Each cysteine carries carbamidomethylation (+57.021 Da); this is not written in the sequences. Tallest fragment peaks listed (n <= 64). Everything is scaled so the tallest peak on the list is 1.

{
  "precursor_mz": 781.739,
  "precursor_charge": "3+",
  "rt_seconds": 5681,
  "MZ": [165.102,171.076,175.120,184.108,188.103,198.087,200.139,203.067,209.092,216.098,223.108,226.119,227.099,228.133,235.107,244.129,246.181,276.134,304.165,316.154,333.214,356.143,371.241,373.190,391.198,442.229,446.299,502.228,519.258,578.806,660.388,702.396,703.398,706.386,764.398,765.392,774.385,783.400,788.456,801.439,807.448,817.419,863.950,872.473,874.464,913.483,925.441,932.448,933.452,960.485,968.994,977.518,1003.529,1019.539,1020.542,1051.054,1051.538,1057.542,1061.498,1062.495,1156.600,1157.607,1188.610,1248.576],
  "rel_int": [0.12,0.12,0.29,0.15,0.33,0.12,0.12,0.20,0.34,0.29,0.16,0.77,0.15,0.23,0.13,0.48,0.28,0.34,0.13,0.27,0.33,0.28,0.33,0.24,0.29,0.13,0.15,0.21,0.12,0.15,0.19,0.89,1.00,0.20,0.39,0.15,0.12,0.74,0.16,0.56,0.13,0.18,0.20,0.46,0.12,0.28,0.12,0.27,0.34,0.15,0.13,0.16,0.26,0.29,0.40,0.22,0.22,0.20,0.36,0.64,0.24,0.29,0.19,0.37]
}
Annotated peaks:
246.181: y(2)
333.214: y(3)
446.299: y(4)
801.439: y(7)
872.473: y(8)
1019.539: y(9)
1156.600: y(10)
578.806: y(10)++
244.129: b(2)
391.198: b(3)
519.258: b(4)
960.485: b(8)
226.119: b(2)-H2O
373.190: b(3)-H2O
502.228: b(4)-NH3
356.143: PEE internal
442.229: VNLD internal
1157.607: y(10) isotope
Peptide call: DKFQVNLDVQHFAPEEISVK, probability 99%
Formula: C106H163N27O33
Monoisotopic mass: 2342.1907 Da
Bond coverage: 11 of 19
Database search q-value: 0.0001
Neutral mass: 2342.195 Da
Stretches of unproven order: D1-K2, V5-D8, V9-Q10, P14-E16, V19-K20

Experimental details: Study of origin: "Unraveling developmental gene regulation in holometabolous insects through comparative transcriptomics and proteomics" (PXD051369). Sampled organism(s): Bombyx mori. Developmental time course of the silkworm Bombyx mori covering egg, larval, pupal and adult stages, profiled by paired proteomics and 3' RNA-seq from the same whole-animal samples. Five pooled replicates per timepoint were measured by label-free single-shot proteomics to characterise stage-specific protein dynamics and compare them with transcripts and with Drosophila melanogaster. The sample: material: whole animal; time: egg, freshly laid (white); stage: egg. Peptides were generated by digestion with trypsin. Mass spectrometer: Orbitrap Exploris 480. Fragmentation method: HCD.